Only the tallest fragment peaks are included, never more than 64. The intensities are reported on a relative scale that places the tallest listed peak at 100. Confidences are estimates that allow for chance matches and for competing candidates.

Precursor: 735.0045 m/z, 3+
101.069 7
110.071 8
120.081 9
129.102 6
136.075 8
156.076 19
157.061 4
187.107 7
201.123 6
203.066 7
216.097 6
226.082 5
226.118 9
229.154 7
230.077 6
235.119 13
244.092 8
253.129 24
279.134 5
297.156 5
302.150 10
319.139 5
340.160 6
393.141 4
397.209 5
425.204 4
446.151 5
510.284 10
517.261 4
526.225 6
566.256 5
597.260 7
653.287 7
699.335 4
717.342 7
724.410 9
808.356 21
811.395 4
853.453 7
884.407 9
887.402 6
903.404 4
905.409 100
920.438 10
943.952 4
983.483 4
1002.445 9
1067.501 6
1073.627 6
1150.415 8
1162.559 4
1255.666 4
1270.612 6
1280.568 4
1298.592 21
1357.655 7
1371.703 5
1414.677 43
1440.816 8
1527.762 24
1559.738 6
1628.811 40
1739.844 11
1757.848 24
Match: SDNEETLGRPAQPPNAGESPH
Posterior probability: 99%
Theoretical neutral mass: 2201.9938 Da
Explained intensity: 68%
Cleavages seen: 15 of 20
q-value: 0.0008
Protein: LIM domain and actin-binding protein 1 (Lima1, Q9ERG0)
Location: 467-487
Measured neutral mass: 2201.992 Da
Residues the ladder does not order: S1-D2, P10-Q12, P14-N15, G17-E18
Fragment matches:
| m/z | ion |
|---|---|
| 156.076 | y1 |
| 253.129 | y2 |
| 340.160 | y3 |
| 526.225 | y5 |
| 597.260 | y6 |
| 808.356 | y8 |
| 905.409 | y9 |
| 1357.655 | y13 |
| 1414.677 | y14 |
| 1527.762 | y15 |
| 1628.811 | y16 |
| 1757.848 | y17 |
| 943.952 | y18++ |
| 203.066 | b2 |
| 446.151 | b4 |
| 1002.445 | b9 |
| 1298.592 | b12 |
| 235.119 | y2-H2O |
| 887.402 | y9-H2O |
| 699.335 | y14-NH3++ |
| 1739.844 | y17-H2O |
| 216.097 | internal NE-CO |
| 226.082 | internal NE-H2O |
| 226.118 | internal QP |
| 230.077 | internal DN |
| 244.092 | internal NE |
| 297.156 | internal PAQ |
| 566.256 | internal PPNAGE |
| 101.069 | Q immonium |
| 110.071 | H immonium |

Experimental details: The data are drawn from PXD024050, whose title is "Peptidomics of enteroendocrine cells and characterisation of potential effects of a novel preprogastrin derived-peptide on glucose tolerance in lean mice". Species: Mus musculus. Sample preparation did not include digestion with a protease. Source instrument: Q Exactive.